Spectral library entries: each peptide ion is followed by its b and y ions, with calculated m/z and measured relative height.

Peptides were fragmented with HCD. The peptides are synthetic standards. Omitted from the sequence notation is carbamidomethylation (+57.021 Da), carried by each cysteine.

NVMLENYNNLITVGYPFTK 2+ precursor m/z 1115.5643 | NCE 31
<peaks>
(492.282, 999) = y4
(712.366, 659) = y6
(345.159, 460) = b3
(912.483, 430) = y8
(214.119, 420) = b2
(1025.567, 200) = y9
(248.160, 170) = y2
(811.435, 170) = y7
(655.345, 120) = y5
(1366.737, 110) = y12
(458.243, 100) = b4
(587.286, 70) = b5
(864.392, 70) = b7
(1138.651, 60) = y10
(147.113, 50) = y1
(395.229, 50) = y3
(1205.562, 50) = b10
(1252.694, 50) = y11
(1529.800, 50) = y13
(701.329, 40) = b6
(1643.843, 40) = y14
(1092.478, 30) = b9
(1772.885, 20) = y15
</peaks>

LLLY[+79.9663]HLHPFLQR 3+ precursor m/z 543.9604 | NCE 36
<peaks>
(660.383, 999) = y5
(797.442, 470) = y6
(702.353, 260) = y10²⁺
(645.811, 240) = y9²⁺
(910.526, 230) = y7
(227.175, 190) = b2
(175.119, 120) = y1
(524.296, 120) = y8²⁺
(563.330, 120) = y4
(330.695, 110) = y5²⁺
(416.262, 100) = y3
(758.895, 80) = y11²⁺
(720.348, 70) = b5
(399.224, 60) = y6²⁺
(303.178, 50) = y2
(1047.585, 50) = y8
(833.432, 30) = b6
</peaks>

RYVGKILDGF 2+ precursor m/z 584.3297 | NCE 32
<peaks>
(604.357, 999) = b5
(717.441, 899) = b6
(830.525, 849) = b7
(338.135, 729) = y3
(166.086, 669) = y1
(473.279, 649) = b8²⁺
(451.219, 519) = y4
(359.224, 270) = b6²⁺
(223.108, 260) = y2
(415.766, 260) = b7²⁺
(476.262, 210) = b4
(501.790, 150) = b9²⁺
(419.240, 140) = b3
(945.552, 120) = b8
(302.682, 50) = b5²⁺
(320.172, 50) = b2
(749.419, 40) = y7
(1002.573, 30) = b9
</peaks>

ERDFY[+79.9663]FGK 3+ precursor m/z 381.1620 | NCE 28
<peaks>
(204.134, 999) = y2
(351.203, 779) = y3
(147.113, 480) = y1
(548.246, 410) = b4
(401.178, 330) = b3
(594.232, 260) = y4
(176.105, 170) = y3²⁺
(791.276, 40) = b5
</peaks>

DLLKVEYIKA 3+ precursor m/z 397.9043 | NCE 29
<peaks>
(482.297, 999) = y8²⁺
(218.150, 709) = y2
(425.755, 639) = y7²⁺
(722.408, 639) = y6
(229.118, 410) = b2
(494.297, 290) = y4
(623.340, 260) = y5
(331.234, 240) = y3
(850.503, 100) = y7
(470.297, 80) = b4
(247.652, 40) = y4²⁺
(342.202, 40) = b3
(538.839, 40) = y9²⁺
(569.366, 40) = b5
(698.408, 30) = b6
</peaks>

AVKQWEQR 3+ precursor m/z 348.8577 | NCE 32
<peaks>
(746.358, 999) = y5
(303.178, 989) = y2
(618.299, 959) = y4
(432.220, 480) = y3
(175.119, 390) = y1
(437.730, 130) = y6²⁺
(171.113, 100) = b2
(874.453, 70) = y6
(427.266, 50) = b4
</peaks>

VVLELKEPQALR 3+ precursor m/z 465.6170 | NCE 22
<peaks>
(598.854, 999) = y10²⁺
(199.144, 180) = b2
(542.311, 120) = y9²⁺
(477.790, 110) = y8²⁺
(648.388, 90) = y11²⁺
(584.352, 40) = y5
(421.248, 30) = y7²⁺
(713.394, 30) = y6
(312.228, 20) = b3
(292.679, 10) = y5²⁺
</peaks>

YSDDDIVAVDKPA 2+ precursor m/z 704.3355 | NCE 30
<peaks>
(187.108, 999) = y2
(600.335, 829) = y6
(699.404, 609) = y7
(596.183, 430) = b5
(251.103, 420) = b2
(315.203, 390) = y3
(430.230, 370) = y4
(1157.568, 360) = y11
(1244.600, 290) = y12
(529.298, 280) = y5
(709.268, 240) = b6
(481.157, 210) = b4
(812.488, 150) = y8
(366.130, 140) = b3
(808.336, 120) = b7
(927.515, 110) = y9
(1042.542, 110) = y10
(879.373, 70) = b8
</peaks>

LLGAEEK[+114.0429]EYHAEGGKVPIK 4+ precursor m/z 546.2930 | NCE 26
<peaks>
(652.666, 999) = y17³⁺
(690.360, 270) = y18³⁺
(227.175, 130) = b2
(633.658, 110) = y16³⁺
(609.979, 60) = y15³⁺
(147.113, 50) = y1
(785.423, 50) = y13²⁺
(849.944, 50) = y14²⁺
(599.833, 40) = y11²⁺
(664.354, 40) = y12²⁺
(357.250, 30) = y3
(284.197, 20) = b3
(523.951, 20) = y13³⁺
(566.965, 20) = y14³⁺
(914.465, 20) = y15²⁺
(349.732, 10) = y7²⁺
</peaks>

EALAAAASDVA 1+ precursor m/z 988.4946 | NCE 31
<peaks>
(527.282, 999) = b6
(456.245, 629) = b5
(385.208, 450) = b4
(598.320, 450) = b7
(314.171, 310) = b3
(201.087, 240) = b2
(800.378, 140) = b9
(685.352, 60) = b8
(604.294, 50) = y7
</peaks>

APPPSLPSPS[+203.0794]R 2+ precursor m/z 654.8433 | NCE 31
<peaks>
(1140.589, 999) = y9
(570.798, 969) = y9²⁺
(619.325, 490) = y10²⁺
(169.097, 430) = b2
(1043.537, 370) = y8
(746.368, 270) = y5
(266.150, 100) = b3
(522.272, 60) = y8²⁺
(563.319, 60) = b6
(946.484, 50) = y7
(859.452, 30) = y6
(175.119, 10) = y1
(363.203, 10) = b4
(562.283, 10) = y3
</peaks>

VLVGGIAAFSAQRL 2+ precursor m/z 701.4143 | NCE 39
<peaks>
(213.160, 999) = b2
(1090.600, 979) = y11
(863.473, 929) = y8
(1189.669, 500) = y12
(792.436, 490) = y7
(721.399, 350) = y6
(574.331, 260) = y5
(1033.579, 220) = y10
(976.557, 150) = y9
(288.203, 90) = y2
(487.299, 90) = y4
(416.262, 60) = y3
(426.271, 50) = b5
(1302.753, 30) = y13
(132.102, 20) = y1
(312.228, 20) = b3
(369.250, 10) = b4
</peaks>